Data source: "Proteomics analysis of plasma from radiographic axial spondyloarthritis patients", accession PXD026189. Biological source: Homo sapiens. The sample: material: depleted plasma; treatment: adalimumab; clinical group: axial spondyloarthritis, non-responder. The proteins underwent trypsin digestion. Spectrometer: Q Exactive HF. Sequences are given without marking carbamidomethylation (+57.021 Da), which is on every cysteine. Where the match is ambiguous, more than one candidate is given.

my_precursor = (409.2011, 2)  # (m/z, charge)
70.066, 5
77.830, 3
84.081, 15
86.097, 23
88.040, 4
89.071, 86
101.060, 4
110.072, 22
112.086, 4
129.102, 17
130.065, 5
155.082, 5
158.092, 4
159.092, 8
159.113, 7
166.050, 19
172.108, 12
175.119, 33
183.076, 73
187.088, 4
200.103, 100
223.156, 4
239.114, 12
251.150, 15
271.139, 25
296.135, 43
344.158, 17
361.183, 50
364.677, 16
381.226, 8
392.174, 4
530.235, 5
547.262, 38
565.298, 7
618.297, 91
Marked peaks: 175.119 -> y1 +R, 361.183 -> y3 +GE, 547.262 -> y4 +W, 618.297 -> y5 +A, 200.103 -> b2 +AQ, 271.139 -> b3 +A, 158.092 -> y1-17, 344.158 -> y3-17, 530.235 -> y4-17, 364.677 -> y6-18(2+), 183.076 -> b2-17, 172.108 -> a2, 112.086 -> imm. R-17, 159.092 -> imm. W
Peptide: AQAWGER (high)
Mods: none
Chemical formula: C35H52N12O11
Calculated monoisotopic mass: 816.3879 Da
Mass error: -0.2 ppm
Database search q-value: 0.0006
Protein: Apolipoprotein E (APOE, P02649)
Observed mass: 816.388 Da
Order taken from the database: A1-Q2, G5-E6